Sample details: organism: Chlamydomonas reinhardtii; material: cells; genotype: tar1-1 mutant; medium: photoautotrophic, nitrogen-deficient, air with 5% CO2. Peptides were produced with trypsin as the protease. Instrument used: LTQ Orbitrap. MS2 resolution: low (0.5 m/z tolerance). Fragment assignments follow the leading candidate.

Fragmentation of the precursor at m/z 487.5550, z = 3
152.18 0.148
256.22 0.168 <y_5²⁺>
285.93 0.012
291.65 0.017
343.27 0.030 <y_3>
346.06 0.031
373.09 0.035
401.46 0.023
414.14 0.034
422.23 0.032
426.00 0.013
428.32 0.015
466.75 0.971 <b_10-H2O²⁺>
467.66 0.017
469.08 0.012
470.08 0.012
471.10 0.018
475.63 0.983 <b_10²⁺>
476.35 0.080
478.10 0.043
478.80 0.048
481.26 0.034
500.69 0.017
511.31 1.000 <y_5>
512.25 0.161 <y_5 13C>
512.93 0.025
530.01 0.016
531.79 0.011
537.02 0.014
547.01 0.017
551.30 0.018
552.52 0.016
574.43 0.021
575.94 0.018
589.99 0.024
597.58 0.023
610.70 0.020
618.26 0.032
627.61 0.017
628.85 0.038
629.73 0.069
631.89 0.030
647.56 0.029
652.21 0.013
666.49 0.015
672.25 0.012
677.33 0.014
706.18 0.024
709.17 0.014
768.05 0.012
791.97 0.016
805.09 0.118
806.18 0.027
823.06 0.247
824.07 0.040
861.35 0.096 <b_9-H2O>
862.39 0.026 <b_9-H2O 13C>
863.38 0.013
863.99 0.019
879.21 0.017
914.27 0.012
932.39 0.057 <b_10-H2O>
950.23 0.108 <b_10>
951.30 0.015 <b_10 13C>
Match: SNS(ph)PAPASSAPAPAR
Confidence in the match: 55%
Alternatives: S(ph)NSPAPASSAPAPAR (45%)
Measured neutral mass: 1459.643 Da